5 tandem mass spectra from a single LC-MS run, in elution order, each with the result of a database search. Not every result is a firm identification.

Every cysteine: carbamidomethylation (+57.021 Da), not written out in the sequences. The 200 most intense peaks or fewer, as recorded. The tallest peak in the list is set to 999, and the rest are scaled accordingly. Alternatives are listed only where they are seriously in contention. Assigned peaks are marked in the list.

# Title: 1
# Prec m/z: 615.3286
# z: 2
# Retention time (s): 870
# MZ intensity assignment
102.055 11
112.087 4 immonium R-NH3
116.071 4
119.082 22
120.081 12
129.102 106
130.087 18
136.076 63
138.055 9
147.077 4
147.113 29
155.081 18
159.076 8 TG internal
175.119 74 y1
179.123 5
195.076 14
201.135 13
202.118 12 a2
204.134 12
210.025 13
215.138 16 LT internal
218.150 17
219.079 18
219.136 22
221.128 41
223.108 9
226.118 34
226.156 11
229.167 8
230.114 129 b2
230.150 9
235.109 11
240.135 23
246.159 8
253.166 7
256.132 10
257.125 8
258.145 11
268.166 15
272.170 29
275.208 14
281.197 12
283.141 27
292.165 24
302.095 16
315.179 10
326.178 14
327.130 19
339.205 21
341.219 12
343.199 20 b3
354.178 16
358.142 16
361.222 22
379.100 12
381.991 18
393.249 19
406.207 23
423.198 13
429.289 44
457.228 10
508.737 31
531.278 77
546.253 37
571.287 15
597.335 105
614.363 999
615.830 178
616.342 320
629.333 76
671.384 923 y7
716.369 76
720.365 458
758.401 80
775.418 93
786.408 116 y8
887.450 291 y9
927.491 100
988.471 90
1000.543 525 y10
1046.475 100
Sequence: TQLTDPATGAVR
Reliability: 90%

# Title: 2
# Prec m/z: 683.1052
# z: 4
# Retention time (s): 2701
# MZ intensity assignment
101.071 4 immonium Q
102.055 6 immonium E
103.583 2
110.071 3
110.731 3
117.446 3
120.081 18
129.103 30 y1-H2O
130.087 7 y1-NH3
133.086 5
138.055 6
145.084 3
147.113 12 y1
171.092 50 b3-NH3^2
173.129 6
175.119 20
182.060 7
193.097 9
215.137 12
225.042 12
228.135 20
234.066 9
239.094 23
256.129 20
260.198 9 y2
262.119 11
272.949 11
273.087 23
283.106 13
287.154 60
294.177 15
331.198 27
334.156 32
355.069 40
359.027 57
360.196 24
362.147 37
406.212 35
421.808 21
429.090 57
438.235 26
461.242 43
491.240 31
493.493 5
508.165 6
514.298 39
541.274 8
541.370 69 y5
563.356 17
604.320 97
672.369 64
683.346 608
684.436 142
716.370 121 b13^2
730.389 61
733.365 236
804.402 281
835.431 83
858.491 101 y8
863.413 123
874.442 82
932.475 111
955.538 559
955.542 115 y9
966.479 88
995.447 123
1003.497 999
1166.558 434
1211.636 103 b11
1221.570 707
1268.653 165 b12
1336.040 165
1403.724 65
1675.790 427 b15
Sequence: KQTDRPAVSIDGYEDVPTSEPALLK
Reliability: 90%

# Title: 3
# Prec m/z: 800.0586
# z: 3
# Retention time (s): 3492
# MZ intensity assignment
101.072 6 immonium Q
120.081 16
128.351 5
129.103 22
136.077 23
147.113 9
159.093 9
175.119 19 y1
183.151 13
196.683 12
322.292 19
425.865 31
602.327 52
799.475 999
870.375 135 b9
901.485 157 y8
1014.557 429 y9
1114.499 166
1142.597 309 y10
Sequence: DAHAAM[Oxidation]SAVADTVQLEEVNALAR
Reliability: 60%

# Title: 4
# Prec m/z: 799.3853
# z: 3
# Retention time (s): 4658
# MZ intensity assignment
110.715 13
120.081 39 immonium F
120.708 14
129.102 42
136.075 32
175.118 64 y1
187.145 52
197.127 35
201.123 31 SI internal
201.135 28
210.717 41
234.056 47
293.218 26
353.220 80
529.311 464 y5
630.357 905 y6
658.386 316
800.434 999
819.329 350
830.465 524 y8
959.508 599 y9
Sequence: QGMSDEEAFKQSVESITGPISR
Reliability: 60%

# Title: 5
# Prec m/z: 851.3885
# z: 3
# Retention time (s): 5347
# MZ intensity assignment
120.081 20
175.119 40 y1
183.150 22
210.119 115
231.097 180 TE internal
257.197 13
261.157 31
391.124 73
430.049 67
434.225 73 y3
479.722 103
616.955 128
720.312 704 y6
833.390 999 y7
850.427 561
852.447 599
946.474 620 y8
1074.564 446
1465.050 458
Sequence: NSAGTEMAVTCEVQQLLGDNCVR
Reliability: 60%

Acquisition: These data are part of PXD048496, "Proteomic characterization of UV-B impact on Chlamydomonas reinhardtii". Species sampled: Chlamydomonas reinhardtii. Experimental condition: material: cells, membrane-enriched pellet; treatment: UV-B; time: 16 h; medium: High Salt Medium. For digestion, trypsin was used. Analysis was carried out on Q Exactive HF.